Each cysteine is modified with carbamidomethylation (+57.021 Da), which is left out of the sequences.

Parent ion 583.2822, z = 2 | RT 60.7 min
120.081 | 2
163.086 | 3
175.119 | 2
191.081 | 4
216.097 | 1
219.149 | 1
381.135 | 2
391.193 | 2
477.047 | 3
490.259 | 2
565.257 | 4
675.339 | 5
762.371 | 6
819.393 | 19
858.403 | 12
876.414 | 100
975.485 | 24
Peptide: [Carbamyl]-FVGGSGQVSER
Confidence in the match: 0.85
Modified residues: carbamylation on the N-terminus
Chemical formula: C48H76N16O18
Matched intensity: 94%
Cleavages seen: 8 of 10
Peak identities: 120.08 -> Imm-F, 163.09 -> a1, 175.12 -> y1, 191.08 -> b1, 391.19 -> y3, 490.26 -> y4, 675.34 -> y6, 762.37 -> y7, 819.39 -> y8, 858.40 -> y9-18, 876.41 -> y9, 975.49 -> y10

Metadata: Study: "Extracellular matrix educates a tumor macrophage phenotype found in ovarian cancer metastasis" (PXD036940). Material from Homo sapiens was analysed. Decellularized tissue sections; ECM enriched, solubilized in 8 M urea, reduced, alkylated, Lys-C and trypsin digested; label-free nanoUPLC-MS/MS (Orbitrap), Mascot search. Sample conditions: clinical group: ovarian cancer metastasis; extract: ECM enrichment, urea solubilization, trypsin digest. The digesting enzyme was trypsin. Spectrometer: Q Exactive.